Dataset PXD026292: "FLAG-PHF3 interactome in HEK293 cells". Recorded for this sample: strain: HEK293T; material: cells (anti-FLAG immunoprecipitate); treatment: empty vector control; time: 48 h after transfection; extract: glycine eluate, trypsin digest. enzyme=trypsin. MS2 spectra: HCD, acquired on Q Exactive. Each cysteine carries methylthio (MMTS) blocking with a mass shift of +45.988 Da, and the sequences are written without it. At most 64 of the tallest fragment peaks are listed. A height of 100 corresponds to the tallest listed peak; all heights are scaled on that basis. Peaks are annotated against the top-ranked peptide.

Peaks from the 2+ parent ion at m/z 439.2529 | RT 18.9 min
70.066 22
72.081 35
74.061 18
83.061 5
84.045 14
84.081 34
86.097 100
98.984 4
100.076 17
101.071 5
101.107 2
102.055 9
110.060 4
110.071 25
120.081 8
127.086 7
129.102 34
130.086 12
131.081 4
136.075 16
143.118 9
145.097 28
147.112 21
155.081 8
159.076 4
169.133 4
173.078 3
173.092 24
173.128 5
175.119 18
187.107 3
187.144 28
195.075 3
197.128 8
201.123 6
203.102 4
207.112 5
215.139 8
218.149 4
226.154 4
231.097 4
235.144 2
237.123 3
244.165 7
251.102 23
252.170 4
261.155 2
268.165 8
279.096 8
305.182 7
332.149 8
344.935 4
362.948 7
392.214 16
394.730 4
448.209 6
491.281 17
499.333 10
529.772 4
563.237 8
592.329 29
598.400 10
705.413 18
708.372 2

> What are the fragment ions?
147.112	y1 +K
491.281	y4 +EKS
592.329	y5 +T
705.413	y6 +L
173.092	b2 +TA
129.102	y1-H2O
130.086	y1-NH3
155.081	b2-H2O
268.165	b3-H2O
74.061	a1
145.097	a2
84.045	imm. E-H2O
84.081	imm. K-NH3
86.097	imm. L/I
101.107	imm. K
102.055	imm. E

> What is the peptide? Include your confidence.
TALTEKSK (near certain, 99%)

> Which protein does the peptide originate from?
Ryanodine receptor 1 (RYR1, P21817), residues 3708 to 3715.

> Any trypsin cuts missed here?
It contains 1, located after K6.

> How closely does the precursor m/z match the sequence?
Using the theoretical m/z of 439.2531, one obtains an error of -0.5 ppm.

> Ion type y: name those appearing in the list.
y1, y4, y5 and y6.